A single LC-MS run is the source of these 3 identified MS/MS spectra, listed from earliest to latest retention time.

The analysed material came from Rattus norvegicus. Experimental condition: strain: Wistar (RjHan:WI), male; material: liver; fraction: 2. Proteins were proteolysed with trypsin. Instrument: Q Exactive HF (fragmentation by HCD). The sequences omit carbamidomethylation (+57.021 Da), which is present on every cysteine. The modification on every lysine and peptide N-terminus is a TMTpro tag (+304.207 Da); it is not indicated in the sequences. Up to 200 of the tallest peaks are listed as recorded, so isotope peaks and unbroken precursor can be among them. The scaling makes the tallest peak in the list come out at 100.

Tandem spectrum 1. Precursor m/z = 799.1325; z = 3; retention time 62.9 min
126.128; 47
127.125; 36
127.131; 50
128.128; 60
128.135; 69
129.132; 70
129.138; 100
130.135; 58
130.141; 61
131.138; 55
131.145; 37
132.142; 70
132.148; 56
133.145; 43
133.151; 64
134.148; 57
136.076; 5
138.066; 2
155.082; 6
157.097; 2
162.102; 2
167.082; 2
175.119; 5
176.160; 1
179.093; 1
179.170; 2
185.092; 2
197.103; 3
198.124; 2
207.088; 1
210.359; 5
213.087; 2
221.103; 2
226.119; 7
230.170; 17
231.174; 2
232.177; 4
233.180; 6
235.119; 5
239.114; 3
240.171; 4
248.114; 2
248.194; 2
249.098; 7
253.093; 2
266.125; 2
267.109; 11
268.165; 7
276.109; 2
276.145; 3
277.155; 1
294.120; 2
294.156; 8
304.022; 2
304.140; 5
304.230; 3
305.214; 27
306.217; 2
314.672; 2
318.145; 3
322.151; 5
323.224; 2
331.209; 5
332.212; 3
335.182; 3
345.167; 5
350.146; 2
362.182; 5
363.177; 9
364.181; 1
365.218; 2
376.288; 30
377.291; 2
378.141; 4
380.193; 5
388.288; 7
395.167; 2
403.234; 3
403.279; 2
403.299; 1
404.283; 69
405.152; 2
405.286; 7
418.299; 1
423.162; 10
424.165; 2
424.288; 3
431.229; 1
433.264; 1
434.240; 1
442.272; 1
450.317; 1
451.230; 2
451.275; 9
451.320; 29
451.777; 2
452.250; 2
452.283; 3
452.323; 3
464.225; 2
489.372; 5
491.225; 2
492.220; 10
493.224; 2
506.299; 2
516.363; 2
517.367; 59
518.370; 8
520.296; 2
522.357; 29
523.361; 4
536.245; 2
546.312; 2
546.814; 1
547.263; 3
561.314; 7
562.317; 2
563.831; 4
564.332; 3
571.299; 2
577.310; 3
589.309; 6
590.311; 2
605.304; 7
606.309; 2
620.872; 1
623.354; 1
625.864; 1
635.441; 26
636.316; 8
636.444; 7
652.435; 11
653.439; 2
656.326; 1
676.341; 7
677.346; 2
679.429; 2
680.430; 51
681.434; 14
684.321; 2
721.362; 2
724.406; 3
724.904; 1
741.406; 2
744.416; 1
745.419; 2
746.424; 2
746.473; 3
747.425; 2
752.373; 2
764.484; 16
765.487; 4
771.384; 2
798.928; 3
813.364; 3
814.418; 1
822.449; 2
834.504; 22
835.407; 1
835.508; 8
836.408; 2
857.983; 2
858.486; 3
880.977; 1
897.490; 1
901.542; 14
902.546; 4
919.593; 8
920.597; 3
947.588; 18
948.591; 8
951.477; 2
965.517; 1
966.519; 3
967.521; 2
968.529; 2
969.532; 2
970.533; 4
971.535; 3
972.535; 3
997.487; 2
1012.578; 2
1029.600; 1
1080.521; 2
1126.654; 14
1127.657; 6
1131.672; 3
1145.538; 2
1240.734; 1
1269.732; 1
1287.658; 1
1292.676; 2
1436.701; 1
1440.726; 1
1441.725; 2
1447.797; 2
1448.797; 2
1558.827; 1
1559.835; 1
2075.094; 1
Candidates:
1) VIYPGLPSHPQHELAK via the M+1 peak, near certain
Formula: C99[13C]14H178N24[15N]4O28; Measured neutral mass: 2394.376 Da (M+1 peak)
Peak annotations: tag reporter = 126.128, tag reporter = 127.125, tag reporter = 127.131, tag reporter = 128.128, tag reporter = 128.135, tag reporter = 129.132, tag reporter = 129.138, tag reporter = 130.135, tag reporter = 130.141, tag reporter = 131.138, tag reporter = 131.145, tag reporter = 132.142, tag reporter = 132.148, tag reporter = 133.145, tag reporter = 133.151, tag reporter = 134.148, imm(Y) = 136.076, int(PG) = 155.082, int(PS-28) = 157.097, int(PS-18) = 167.082, int(PS) = 185.092, int(PQ-28) = 198.124, int(PQ) = 226.119, int(HP) = 235.119, int(HE-28) = 239.114, int(HE-18) = 249.098, int(QH) = 266.125, int(HE) = 267.109, int(PGL) = 268.165, int(IY) = 277.155, int(PSH-18) = 304.140, intact tag = 305.214, intact tag iso1 = 306.217, int(YPG) = 318.145, int(PSH) = 322.151, int(HEL-18) = 362.182, int(HPQ) = 363.177, int(HPQ) iso1 = 364.181, int(PGLP) = 365.218, a1 = 376.288, a1 iso1 = 377.291, int(HEL) = 380.193, int(QHE) = 395.167, b1 = 404.283, b1 iso1 = 405.286, int(IYPG) = 431.229, y5-18^2 = 442.272, int(HELA) = 451.230, y5^2 = 451.275, y1 = 451.320, y5^2 iso1 = 451.777, int(PGLPS) = 452.250, a2 = 489.372, int(PQHE) = 492.220, int(PQHE) iso1 = 493.224, y6-18^2 = 506.299, b2 = 517.367, b2 iso1 = 518.370, y2 = 522.357, y2 iso1 = 523.361, int(PSHPQ) = 547.263, y7^2 = 563.831, y7^2 iso1 = 564.332, int(PGLPSH) = 589.309, int(PGLPSH) iso1 = 590.311, int(PQHEL) = 605.304, int(PQHEL) iso1 = 606.309, y8-18^2 = 623.354, b9-18^2 = 625.864, y3 = 635.441, y3 iso1 = 636.444, a3 = 652.435, a3 iso1 = 653.439, int(PQHELA) = 676.341, int(PQHELA) iso1 = 677.346, b3 = 680.430, b3 iso1 = 681.434, int(PSHPQH) = 684.321, y10^2 = 724.406, y10^2 iso1 = 724.904, y4-18 = 746.473, b11^2 = 747.425, y4 = 764.484, y4 iso1 = 765.487, b5 = 834.504, b5 iso1 = 835.508, y13^2 = 857.983, y13^2 iso1 = 858.486, y5 = 901.542, y5 iso1 = 902.546, a6 = 919.593, a6 iso1 = 920.597, b6 = 947.588, b6 iso1 = 948.591, y6-17 = 1012.578, y6 = 1029.600, y7 = 1126.654, y7 iso1 = 1127.657, b8 = 1131.672, y10 = 1447.797, y10 iso1 = 1448.797

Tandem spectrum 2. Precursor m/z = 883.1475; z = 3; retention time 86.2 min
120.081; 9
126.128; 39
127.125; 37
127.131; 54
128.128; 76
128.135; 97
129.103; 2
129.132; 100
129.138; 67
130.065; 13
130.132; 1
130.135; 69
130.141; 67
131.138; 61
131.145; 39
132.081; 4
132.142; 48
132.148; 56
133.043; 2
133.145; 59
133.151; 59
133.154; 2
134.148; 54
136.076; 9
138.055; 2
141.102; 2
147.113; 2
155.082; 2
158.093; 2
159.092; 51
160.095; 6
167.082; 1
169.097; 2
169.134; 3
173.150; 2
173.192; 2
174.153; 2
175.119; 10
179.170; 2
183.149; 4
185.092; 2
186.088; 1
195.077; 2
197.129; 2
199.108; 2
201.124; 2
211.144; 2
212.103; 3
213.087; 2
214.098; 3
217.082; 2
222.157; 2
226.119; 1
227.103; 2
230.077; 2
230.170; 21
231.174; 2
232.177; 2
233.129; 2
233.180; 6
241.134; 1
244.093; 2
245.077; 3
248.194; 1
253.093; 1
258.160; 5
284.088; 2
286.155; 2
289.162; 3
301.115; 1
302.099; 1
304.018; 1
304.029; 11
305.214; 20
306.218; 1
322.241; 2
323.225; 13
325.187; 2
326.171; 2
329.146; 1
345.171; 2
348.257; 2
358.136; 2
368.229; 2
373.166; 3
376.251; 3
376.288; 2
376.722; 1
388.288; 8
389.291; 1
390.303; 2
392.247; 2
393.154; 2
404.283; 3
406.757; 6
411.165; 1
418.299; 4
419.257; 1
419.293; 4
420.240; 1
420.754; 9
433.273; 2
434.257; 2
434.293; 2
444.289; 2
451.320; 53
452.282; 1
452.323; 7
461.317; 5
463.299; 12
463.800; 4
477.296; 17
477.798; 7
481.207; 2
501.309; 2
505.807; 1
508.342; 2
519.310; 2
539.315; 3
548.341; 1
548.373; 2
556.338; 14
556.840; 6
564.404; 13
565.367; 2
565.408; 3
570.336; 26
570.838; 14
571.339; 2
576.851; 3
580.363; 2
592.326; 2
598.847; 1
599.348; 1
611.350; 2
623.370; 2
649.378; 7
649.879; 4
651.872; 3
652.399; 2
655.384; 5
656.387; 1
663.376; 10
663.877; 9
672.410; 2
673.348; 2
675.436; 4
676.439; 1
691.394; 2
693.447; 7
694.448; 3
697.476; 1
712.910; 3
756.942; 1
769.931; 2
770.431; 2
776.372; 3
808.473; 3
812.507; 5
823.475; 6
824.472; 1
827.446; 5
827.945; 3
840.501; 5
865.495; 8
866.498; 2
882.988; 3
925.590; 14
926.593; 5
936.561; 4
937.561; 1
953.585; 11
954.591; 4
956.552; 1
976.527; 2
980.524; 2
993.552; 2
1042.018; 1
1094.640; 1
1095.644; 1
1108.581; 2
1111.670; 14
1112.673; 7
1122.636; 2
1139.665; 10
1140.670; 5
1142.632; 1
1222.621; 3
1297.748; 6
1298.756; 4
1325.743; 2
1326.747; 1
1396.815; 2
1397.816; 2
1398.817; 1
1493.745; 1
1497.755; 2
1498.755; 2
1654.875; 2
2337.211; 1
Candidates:
1) RGPGPALWWVNDQGDEIK via the M+1 peak, near certain
Formula: C108[13C]14H186N28[15N]4O33; Measured neutral mass: 2646.421 Da (M+1 peak)
Peak annotations: tag reporter = 126.128, tag reporter = 127.125, tag reporter = 127.131, tag reporter = 128.128, tag reporter = 128.135, tag reporter = 129.132, tag reporter = 129.138, tag reporter = 130.132, tag reporter = 130.135, tag reporter = 130.141, tag reporter = 131.138, tag reporter = 131.145, tag reporter = 132.142, tag reporter = 132.148, tag reporter = 133.145, tag reporter = 133.151, tag reporter = 133.154, tag reporter = 134.148, int(PA-28) = 141.102, int(GP) = 155.082, int(QG-28) = 158.093, imm(W) = 159.092, imm(W) iso1 = 160.095, int(PA) = 169.097, int(QG) = 186.088, int(GPG) = 212.103, int(DE-28) = 217.082, int(GPA) = 226.119, int(ND) = 230.077, int(DQ) = 244.093, int(DE) = 245.077, int(WV-28) = 258.160, int(GDE-18) = 284.088, int(WV) = 286.155, int(DQG) = 301.115, int(GDE) = 302.099, intact tag = 305.214, intact tag iso1 = 306.218, int(VND) = 329.146, int(WW-28) = 345.171, int(NDQ) = 358.136, int(WW) = 373.166, b5-17^2 = 376.722, b6^2 = 420.754, y1-17 = 434.293, y1 = 451.320, y1 iso1 = 452.323, b1 = 461.317, b7^2 = 477.296, b7^2 iso1 = 477.798, b2-17 = 501.309, y2 = 564.404, y2 iso1 = 565.408, b8^2 = 570.336, b8^2 iso1 = 570.838, b8^2 iso2 = 571.339, b4-17 = 655.384, b4-17 iso1 = 656.387, b9^2 = 663.376, b9^2 iso1 = 663.877, b4 = 672.410, y3-18 = 675.436, y3-18 iso1 = 676.439, y3 = 693.447, y3 iso1 = 694.448, b10^2 = 712.910, b11^2 = 769.931, b11^2 iso1 = 770.431, y4 = 808.473, a6 = 812.507, b6-17 = 823.475, b6-17 iso1 = 824.472, b12^2 = 827.446, b12^2 iso1 = 827.945, b6 = 840.501, y5 = 865.495, y5 iso1 = 866.498, a7 = 925.590, a7 iso1 = 926.593, b7-17 = 936.561, b7-17 iso1 = 937.561, b7 = 953.585, b7 iso1 = 954.591, y6-17 = 976.527, y6 = 993.552, b16^2 = 1042.018, y7 = 1108.581, a8 = 1111.670, a8 iso1 = 1112.673, b8-17 = 1122.636, b8 = 1139.665, b8 iso1 = 1140.670, y8 = 1222.621, a9 = 1297.748, a9 iso1 = 1298.756, b9 = 1325.743, b9 iso1 = 1326.747

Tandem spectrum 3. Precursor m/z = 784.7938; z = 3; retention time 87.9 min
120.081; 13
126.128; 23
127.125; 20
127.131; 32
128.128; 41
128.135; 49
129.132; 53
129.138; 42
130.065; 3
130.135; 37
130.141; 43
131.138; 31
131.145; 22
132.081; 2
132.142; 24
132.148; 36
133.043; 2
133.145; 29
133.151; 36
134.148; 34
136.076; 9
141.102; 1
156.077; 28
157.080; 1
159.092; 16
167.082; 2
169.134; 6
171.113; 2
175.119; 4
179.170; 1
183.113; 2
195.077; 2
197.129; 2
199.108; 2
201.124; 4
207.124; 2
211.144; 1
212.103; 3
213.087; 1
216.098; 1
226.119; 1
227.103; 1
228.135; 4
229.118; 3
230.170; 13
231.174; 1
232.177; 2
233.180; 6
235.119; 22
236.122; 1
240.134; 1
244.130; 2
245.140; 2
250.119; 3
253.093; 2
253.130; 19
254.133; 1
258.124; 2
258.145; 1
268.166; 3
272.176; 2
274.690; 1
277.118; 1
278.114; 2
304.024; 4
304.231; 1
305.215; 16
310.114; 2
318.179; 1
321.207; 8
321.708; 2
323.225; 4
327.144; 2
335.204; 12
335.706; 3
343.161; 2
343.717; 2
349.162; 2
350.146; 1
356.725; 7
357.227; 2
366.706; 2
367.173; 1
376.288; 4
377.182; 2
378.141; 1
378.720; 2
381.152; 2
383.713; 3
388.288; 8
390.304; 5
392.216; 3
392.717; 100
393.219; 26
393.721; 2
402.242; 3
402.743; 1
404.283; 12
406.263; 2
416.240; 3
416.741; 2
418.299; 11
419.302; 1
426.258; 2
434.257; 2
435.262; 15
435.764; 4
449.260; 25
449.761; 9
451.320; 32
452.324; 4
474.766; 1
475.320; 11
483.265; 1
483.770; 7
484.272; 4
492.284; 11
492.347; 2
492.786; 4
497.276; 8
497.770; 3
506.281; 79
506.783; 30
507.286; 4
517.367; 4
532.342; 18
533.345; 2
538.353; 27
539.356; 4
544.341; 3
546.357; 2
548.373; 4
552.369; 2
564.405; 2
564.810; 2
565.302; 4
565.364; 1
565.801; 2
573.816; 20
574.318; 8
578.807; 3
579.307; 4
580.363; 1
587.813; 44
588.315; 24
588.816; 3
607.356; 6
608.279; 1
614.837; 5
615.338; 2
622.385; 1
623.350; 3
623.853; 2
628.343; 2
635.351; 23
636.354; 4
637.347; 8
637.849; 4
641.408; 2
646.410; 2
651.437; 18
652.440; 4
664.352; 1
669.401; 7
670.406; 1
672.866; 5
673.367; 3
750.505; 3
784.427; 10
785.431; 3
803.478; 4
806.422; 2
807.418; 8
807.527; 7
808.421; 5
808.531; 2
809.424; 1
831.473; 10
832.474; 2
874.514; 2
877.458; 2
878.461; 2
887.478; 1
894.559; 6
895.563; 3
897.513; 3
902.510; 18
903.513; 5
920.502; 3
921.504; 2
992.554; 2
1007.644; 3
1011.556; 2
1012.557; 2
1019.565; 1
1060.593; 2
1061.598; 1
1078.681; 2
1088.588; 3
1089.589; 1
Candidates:
1) VAGHDINYVALSGVLSK via the M+1 peak, near certain
Formula: C94[13C]14H177N23[15N]4O30; Measured neutral mass: 2351.360 Da (M+1 peak)
Peak annotations: tag reporter = 126.128, tag reporter = 127.125, tag reporter = 127.131, tag reporter = 128.128, tag reporter = 128.135, tag reporter = 129.132, tag reporter = 129.138, tag reporter = 130.135, tag reporter = 130.141, tag reporter = 131.138, tag reporter = 131.145, tag reporter = 132.142, tag reporter = 132.148, tag reporter = 133.145, tag reporter = 133.151, tag reporter = 134.148, imm(Y) = 136.076, int(VA) = 171.113, int(LS-18) = 183.113, int(LS) = 201.124, int(SGV-18) = 226.119, int(IN) = 228.135, int(DI) = 229.118, int(LSG-18) = 240.134, int(SGV) = 244.130, int(NY-28) = 250.119, int(HD) = 253.093, int(LSG) = 258.145, int(NY) = 278.114, intact tag = 305.215, int(GHD) = 310.114, b4^2 = 335.204, b4^2 iso1 = 335.706, int(DIN) = 343.161, a1 = 376.288, int(NYV) = 377.182, int(AGHD) = 381.152, b5-18^2 = 383.713, b5^2 = 392.717, b5^2 iso1 = 393.219, b5^2 iso2 = 393.721, b1 = 404.283, b6^2 = 449.260, b6^2 iso1 = 449.761, y1 = 451.320, y1 iso1 = 452.324, b2 = 475.320, b7-18^2 = 497.276, b7-17^2 = 497.770, b7^2 = 506.281, b7^2 iso1 = 506.783, b7^2 iso2 = 507.286, b3 = 532.342, b3 iso1 = 533.345, y2 = 538.353, y2 iso1 = 539.356, b8-18^2 = 578.807, b8-18^2 iso1 = 579.307, b8^2 = 587.813, b8^2 iso1 = 588.315, b8^2 iso2 = 588.816, b9-18^2 = 628.343, b9^2 = 637.347, b9^2 iso1 = 637.849, a4 = 641.408, y3 = 651.437, y3 iso1 = 652.440, b10-17^2 = 664.352, b4 = 669.401, b4 iso1 = 670.406, b10^2 = 672.866, b10^2 iso1 = 673.367, y4 = 750.505, y5 = 807.527, y5 iso1 = 808.531, y6 = 894.559, y6 iso1 = 895.563, b6 = 897.513, y7 = 1007.644, b7 = 1011.556, b7 iso1 = 1012.557, y8 = 1078.681